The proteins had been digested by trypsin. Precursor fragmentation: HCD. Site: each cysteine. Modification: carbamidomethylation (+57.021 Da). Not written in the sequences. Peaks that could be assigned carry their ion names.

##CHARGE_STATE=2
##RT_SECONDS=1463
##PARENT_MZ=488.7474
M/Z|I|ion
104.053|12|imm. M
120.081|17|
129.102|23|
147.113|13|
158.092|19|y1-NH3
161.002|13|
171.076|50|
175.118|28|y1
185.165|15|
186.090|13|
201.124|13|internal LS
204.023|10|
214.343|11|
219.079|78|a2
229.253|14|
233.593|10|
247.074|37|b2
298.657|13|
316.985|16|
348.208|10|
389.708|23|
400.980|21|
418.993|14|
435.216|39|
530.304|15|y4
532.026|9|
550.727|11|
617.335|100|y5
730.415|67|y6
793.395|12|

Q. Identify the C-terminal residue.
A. R, that is, arginine.

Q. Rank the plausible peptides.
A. DMLSNQIR
Probability: 95%

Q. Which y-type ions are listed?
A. y1, y4, y5 and y6.